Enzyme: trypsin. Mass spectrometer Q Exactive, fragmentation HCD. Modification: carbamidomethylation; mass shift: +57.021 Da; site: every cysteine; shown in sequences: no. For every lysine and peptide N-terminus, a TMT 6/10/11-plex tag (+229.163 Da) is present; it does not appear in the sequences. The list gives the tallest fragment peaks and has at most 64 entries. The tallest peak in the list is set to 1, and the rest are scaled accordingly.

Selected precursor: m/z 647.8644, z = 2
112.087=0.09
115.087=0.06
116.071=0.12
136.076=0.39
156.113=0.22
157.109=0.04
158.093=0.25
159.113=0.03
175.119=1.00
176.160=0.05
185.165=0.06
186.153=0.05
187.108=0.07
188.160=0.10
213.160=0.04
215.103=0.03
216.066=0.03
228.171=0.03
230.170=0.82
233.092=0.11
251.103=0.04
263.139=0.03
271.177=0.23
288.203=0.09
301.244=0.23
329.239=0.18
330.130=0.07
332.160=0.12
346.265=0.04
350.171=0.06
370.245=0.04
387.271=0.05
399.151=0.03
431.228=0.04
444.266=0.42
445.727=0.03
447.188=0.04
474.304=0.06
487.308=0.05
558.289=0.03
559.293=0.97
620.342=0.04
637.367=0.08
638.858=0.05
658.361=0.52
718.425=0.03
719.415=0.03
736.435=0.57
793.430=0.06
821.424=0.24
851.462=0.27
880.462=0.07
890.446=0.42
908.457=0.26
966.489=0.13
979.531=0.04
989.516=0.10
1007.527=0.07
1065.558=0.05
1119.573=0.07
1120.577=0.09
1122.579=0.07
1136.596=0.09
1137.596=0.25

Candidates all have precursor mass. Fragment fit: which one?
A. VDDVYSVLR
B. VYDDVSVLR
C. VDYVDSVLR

VDDVYSVLR, option A. b and y ions matched in the spectrum: 15 for A, 9 for B and 11 for C.

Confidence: firm, 99%
Assigned peaks: 112.087 immonium R-NH3, 136.076 immonium Y, 157.109 y1-H2O, 158.093 y1-NH3, 159.113 int SV-CO, 175.119 y1, 185.165 int VL-CO, 187.108 int SV, 213.160 int VL, 215.103 int DV, 230.170 whole tag, 233.092 int YS-H2O, 251.103 int YS, 263.139 int VY, 271.177 y2-NH3, 288.203 y2, 301.244 a1, 329.239 b1, 330.130 int DDV, 332.160 int VYS-H2O, 350.171 int VYS, 370.245 y3-NH3, 387.271 y3, 444.266 b2, 474.304 y4, 559.293 b3, 620.342 y5-NH3, 637.367 y5, 638.858 parent-H2O++, 658.361 b4, 718.425 y6-H2O, 719.415 y6-NH3, 736.435 y6, 793.430 a5, 821.424 b5, 851.462 y7, 880.462 a6, 890.446 b6-H2O, 908.457 b6, 966.489 y8, 979.531 a7, 989.516 b7-H2O, 1007.527 b7